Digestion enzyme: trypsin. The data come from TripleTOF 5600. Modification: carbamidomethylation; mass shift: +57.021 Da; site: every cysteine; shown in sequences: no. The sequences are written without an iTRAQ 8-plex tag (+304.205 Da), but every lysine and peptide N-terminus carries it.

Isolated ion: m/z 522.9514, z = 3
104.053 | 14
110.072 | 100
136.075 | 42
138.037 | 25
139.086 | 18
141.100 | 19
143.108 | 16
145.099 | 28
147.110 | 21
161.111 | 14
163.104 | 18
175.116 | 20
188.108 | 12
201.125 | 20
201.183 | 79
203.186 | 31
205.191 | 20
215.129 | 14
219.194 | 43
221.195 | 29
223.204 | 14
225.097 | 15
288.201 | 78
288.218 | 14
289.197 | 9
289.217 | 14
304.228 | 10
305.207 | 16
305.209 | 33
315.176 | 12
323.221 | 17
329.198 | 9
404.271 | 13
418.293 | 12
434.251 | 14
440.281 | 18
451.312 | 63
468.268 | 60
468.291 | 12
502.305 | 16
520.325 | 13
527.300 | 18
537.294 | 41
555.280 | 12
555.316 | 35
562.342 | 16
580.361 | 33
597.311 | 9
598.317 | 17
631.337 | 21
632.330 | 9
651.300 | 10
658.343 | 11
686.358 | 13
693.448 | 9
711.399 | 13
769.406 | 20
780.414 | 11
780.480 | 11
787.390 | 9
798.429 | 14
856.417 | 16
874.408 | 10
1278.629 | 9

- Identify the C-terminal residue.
  K (lysine).

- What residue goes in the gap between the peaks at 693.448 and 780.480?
  The peaks are 87.032 apart, matching serine (S) with residue mass 87.032.

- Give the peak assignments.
  451.312 [y1 +K] | 580.361 [y2 +E] | 693.448 [y3 +L] | 780.480 [y4 +S] | 468.268 [b1 +Y] | 555.316 [b2 +S] | 686.358 [b3 +M] | 787.390 [b4 +T] | 874.408 [b5 +S] | 562.342 [y2-H2O] | 537.294 [b2-H2O] | 769.406 [b4-H2O] | 856.417 [b5-H2O] | 440.281 [a1] | 527.300 [a2] | 658.343 [a3] | 104.053 [imm(M)] | 136.075 [imm(Y)] | 305.209 [intact tag]

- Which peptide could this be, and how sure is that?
  YSMTSLEK
Conf.: 0.99

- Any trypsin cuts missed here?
  Missed cleavages: none.

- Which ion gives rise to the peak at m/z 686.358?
  The peak at m/z 686.358 is b3: the first 3 residues (YSM), charge 1+.